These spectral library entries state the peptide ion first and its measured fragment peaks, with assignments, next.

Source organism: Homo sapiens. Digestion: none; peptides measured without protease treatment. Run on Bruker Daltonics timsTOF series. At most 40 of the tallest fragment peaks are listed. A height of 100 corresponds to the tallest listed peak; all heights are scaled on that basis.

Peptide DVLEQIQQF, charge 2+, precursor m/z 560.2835
[276.129, 17] "y2-H2O"
[353.179, 16] "int. LEQ-H2O"
[370.198, 32]
[371.187, 64] "int. LEQ"
[388.142, 56]
[404.187, 22] "y3-H2O"
[405.177, 50] "y3-NH3"
[457.224, 49] "b4"
[463.227, 15]
[469.204, 16]
[474.251, 25]
[480.246, 18]
[484.267, 39] "int. LEQI"
[499.248, 35] "int. EQIQ"
[518.262, 23] "y4-NH3"
[553.222, 25]
[557.279, 15] "a5"
[566.275, 14]
[568.311, 19]
[585.283, 85] "b5"
[595.296, 26]
[612.329, 43]
[627.304, 26]
[629.348, 17]
[645.331, 17]
[650.183, 32]
[663.335, 24] "y5"
[695.962, 16]
[696.329, 19]
[698.366, 100] "b6"
[723.375, 28]
[727.348, 31]
[741.385, 26]
[773.311, 37]
[803.379, 20]
[810.301, 14]
[826.430, 22] "b7"
[876.275, 55]
[905.462, 17] "y7"
[1119.644, 20]
How sure: 99%